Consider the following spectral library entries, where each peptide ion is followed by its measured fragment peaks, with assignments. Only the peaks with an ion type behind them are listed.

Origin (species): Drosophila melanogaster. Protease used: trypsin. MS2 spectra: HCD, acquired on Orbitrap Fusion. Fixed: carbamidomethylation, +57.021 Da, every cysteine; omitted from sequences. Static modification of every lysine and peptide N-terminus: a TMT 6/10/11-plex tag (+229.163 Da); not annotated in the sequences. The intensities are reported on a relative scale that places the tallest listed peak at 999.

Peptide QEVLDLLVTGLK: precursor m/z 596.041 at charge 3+
add_peak(230.1700, 287) "whole tag"
add_peak(376.2764, 419) "y1"
add_peak(487.2716, 228) "b2"
add_peak(489.3601, 145) "y2"
add_peak(546.3809, 462) "y3"
add_peak(647.4281, 219) "y4"
add_peak(814.4503, 999) "b5"
add_peak(927.5349, 275) "b6"
Probability correct: 99%

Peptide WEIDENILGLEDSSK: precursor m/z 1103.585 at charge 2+
add_peak(230.1696, 999) "whole tag"
add_peak(376.2751, 305) "y1"
add_peak(416.2487, 140) "b1"
add_peak(545.2900, 277) "b2"
add_peak(550.3387, 161) "y3"
add_peak(665.3664, 93) "y4"
add_peak(773.4010, 327) "b4"
add_peak(794.4054, 92) "y5"
add_peak(902.4451, 149) "b5"
add_peak(964.5115, 111) "y7"
add_peak(988.4857, 70) "a6"
add_peak(1016.4852, 286) "b6"
add_peak(1077.5973, 194) "y8"
add_peak(1129.5691, 220) "b7"
add_peak(1433.7760, 103) "y11"
Probability correct: 99%

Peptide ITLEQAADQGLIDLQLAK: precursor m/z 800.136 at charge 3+
add_peak(186.0869, 172) "internal-QG"
add_peak(230.1693, 410) "whole tag"
add_peak(242.1495, 156) "internal-LQ"
add_peak(258.1080, 110) "internal-EQ"
add_peak(301.1140, 227) "internal-DQG"
add_peak(343.2544, 112) "b1"
add_peak(376.2746, 683) "y1"
add_peak(444.3015, 139) "b2"
add_peak(447.3124, 999) "y2"
add_peak(450.2727, 88) "y6-NH3++"
add_peak(557.3848, 376) "b3"
add_peak(560.3983, 443) "y3"
add_peak(671.4321, 146) "y4-NH3"
add_peak(686.4299, 552) "b4"
add_peak(688.4543, 327) "y4"
add_peak(814.4885, 395) "b5"
add_peak(885.5222, 475) "b6"
add_peak(916.5643, 385) "y6"
add_peak(956.5623, 353) "b7"
add_peak(1071.5869, 392) "b8"
add_peak(1256.6615, 232) "b10"
Probability correct: 99%